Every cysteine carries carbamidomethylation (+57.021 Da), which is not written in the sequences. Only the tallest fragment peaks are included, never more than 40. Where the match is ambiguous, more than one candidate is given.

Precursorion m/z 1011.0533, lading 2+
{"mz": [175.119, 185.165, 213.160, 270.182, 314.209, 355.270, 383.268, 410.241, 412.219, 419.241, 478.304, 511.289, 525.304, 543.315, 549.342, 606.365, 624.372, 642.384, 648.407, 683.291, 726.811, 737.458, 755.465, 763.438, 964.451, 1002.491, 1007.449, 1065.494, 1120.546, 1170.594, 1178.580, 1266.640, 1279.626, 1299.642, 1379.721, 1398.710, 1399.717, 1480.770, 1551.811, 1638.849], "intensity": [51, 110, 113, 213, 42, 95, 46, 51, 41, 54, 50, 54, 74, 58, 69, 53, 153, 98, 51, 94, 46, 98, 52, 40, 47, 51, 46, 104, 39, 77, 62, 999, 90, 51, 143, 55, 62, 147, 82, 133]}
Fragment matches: y4 = 478.304, y5 +A = 549.342, y6 +V = 648.407, y7 +D = 763.438, y11 = 1266.640, y12 +L = 1379.721, y13 +T = 1480.770, y14 +A = 1551.811, y15 +S = 1638.849, b2 +LV = 213.160, b3 +G = 270.182, b4 +L = 383.268, b7 +SAT = 642.384, b8 +L = 755.465, b7-H2O = 624.372, b8-H2O = 737.458, a2 = 185.165, a4 = 355.270
Candidates:
* LVGLSATLPNYEDVAAFLK	very strong
Modifications: none; Chemical formula: C94H149N21O28; Theoretical neutral mass: 2020.0881 Da; Cleavages seen: 11 of 18; Species: Pristionchus pacificus; Observed mass: 2020.092 Da; Order taken from the database: L1-V2, P9-E12, A16-K19
Another precursor seems to contribute: TPQNSADCTYNLSSTLTLTSTQYNSHK [z=3] - y8 = 964.451, y9 = 1065.494, y10 = 1178.580, y11 = 1279.626

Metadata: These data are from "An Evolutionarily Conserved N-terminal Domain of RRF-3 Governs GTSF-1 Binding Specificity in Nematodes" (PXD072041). The study covers Caenorhabditis briggsae and Pristionchus pacificus. Sample conditions: material: whole animals (gravid adults); genotype: wild type; treatment: IgG control (rabbit IgG); time: adult; extract: immunoprecipitation. The digesting enzyme was trypsin. Acquisition: HCD on Q Exactive Plus.